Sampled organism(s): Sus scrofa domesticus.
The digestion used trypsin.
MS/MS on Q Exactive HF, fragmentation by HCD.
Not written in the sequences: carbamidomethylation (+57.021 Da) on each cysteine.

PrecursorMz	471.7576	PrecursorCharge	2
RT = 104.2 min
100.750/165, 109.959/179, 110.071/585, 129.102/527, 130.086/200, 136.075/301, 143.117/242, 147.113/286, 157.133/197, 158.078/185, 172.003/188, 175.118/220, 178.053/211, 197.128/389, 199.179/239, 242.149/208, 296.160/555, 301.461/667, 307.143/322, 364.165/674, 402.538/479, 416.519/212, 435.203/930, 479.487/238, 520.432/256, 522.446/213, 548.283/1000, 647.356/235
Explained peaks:
147.11,y1 +K
307.14,y2 +C
364.17,y3 +G
435.20,y4 +A
548.28,y5 +L
647.36,y6 +V
296.16,b3 +[Gln->pyro-Glu]-QIA
129.10,y1-H2O
130.09,y1-NH3
197.13,a2
242.15,internal LAG
Candidates, best first:
- [Gln->pyro-Glu]-QIAVLAGCK - almost certain
Chemical formula: C41H71N11O12S
Theoretical neutral mass: 941.5004 Da
Explained intensity: 53%
Backbone bonds with an ion: 6 of 8
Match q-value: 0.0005
Observed mass: 941.501 Da